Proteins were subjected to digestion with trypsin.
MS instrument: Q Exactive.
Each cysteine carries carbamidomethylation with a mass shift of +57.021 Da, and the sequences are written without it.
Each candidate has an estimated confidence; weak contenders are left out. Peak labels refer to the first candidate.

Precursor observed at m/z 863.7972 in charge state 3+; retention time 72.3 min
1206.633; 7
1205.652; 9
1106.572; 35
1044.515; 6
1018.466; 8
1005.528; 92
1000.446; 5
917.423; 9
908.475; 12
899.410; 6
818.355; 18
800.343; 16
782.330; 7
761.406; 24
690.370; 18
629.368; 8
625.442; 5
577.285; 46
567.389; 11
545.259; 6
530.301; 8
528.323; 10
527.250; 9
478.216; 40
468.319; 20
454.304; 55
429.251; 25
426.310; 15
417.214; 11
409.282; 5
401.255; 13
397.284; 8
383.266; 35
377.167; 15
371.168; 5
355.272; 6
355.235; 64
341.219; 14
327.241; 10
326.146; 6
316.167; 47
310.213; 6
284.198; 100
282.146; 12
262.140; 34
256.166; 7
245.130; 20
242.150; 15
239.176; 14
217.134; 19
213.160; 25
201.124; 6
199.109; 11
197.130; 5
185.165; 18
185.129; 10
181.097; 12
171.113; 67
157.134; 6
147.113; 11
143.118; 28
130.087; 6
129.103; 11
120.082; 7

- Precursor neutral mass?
  2588.370 Da [(m/z − 1.00728) × 3].

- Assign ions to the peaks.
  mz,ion
147.11,y1 +K
262.14,y2 +D
377.17,y3 +D
478.22,y4 +T
577.29,y5 +V
690.37,y6 +I
761.41,y7 +A
908.48,y8 +F
1005.53,y9 +P
1106.57,y10 +T
1205.65,y11 +V
171.11,b2 +AV
284.20,b3 +L
383.27,b4 +V
454.30,b5 +A
567.39,b6 +I
129.10,y1-H2O
130.09,y1-NH3
143.12,a2
355.27,a4
426.31,a5
157.13,int(AI-CO)
181.10,int(PT-H2O)
185.13,int(AI)
185.17,int(VL-CO)
199.11,int(PT)
201.12,int(VT)
213.16,int(VL)
217.13,int(PF-CO)
245.13,int(PF)
316.17,int(PFA)
397.28,int(LVAI)
417.21,int(TPFA)
429.25,int(PFAI)
528.32,int(PFAIV)
545.26,int(PTTSGT)
629.37,int(PFAIVT)
120.08,imm. F

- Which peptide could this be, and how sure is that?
  AVLVAIPTTSGTGSEVTPFAIVTDDK (0.99)

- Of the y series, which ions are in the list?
  y1, y2, y3, y4, y5, y6, y7, y8, y9, y10 and y11.

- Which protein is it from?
  Aldehyde-alcohol dehydrogenase (adhE, A0A0B7H3C5, Treponema phagedenis), residues 587 to 612.

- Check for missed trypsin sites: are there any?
  It has none.

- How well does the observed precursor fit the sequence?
  Calculated m/z: 863.7934; error: +4.3 ppm.